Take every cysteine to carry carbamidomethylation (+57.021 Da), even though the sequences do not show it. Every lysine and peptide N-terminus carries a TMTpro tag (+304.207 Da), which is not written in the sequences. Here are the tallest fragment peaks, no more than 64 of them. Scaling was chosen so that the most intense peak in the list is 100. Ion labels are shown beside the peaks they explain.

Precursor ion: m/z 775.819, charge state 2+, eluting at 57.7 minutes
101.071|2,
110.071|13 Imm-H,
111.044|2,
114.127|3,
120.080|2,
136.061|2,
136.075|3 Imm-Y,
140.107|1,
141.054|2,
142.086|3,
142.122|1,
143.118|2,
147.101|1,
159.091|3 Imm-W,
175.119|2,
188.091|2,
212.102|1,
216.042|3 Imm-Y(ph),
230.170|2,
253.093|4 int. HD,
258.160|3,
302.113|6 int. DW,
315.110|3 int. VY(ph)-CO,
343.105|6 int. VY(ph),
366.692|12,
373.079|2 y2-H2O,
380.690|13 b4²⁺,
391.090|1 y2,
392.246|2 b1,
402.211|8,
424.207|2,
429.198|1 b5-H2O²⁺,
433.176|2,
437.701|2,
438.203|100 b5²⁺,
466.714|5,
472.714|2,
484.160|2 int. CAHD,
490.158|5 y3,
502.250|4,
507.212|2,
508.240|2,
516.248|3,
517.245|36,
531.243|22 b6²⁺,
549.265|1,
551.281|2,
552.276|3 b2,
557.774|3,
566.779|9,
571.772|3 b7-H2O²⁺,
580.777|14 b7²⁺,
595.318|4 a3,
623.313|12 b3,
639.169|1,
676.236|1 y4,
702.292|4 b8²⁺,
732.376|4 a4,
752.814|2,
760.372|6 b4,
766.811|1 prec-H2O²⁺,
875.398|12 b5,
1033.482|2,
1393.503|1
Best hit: SCAHDWVY(ph)E
How sure: 99%
Chemical formula: C59[13C]7H93N14[15N]2O23PS
Calculated monoisotopic mass: 1549.6233 Da
Share of listed intensity explained: 65%
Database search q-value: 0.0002
Neutral mass: 1549.623 Da
Residues whose order the peaks leave open: none

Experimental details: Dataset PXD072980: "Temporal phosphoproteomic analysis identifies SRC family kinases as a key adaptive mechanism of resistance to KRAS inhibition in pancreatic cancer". The sample under study is from Homo sapiens. Conditions of this sample: material: pancreatic cancer cells. The enzyme used for digestion was trypsin. Mass spectrometer Orbitrap Exploris 480, fragmentation HCD.